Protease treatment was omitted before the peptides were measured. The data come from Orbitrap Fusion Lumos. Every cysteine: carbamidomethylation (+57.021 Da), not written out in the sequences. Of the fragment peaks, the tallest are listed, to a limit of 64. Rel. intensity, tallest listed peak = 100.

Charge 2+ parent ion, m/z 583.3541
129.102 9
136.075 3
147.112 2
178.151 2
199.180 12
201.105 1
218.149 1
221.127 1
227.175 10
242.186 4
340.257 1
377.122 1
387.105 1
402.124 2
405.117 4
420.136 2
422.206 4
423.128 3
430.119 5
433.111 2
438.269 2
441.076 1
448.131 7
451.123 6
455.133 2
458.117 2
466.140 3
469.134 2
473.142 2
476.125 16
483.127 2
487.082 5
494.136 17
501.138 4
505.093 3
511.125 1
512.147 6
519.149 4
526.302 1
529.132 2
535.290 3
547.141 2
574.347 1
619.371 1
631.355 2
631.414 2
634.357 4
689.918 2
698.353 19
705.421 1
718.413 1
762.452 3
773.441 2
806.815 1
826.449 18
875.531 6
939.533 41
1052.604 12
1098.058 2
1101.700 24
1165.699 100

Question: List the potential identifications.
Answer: IILKYIGM(ox)AK
Conf.: near certain, 99%

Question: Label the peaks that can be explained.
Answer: y1-H2O+ 129.102, imm. Y 136.075, y1+ 147.112, a2+ 199.180, y2+ 218.149, b2+ 227.175, b3+ 340.257, y4+ 422.206, y5+ 535.290, parent-H2O++ 574.347, b5+ 631.414, y6-CH4SO+ 634.357, y6+ 698.353, y7-CH4SO+ 762.452, y7+ 826.449, y8-CH4SO+ 875.531, y8+ 939.533, y9+ 1052.604, parent+ 1165.699

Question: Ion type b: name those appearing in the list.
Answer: b2, b3 and b5.

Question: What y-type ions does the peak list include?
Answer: y1, y2, y4, y5, y6, y7, y8 and y9.

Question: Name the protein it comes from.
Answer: ADP-ribosylation factor-like protein 6-interacting protein 1 (ARL6IP1, Q15041), residues 179 to 188.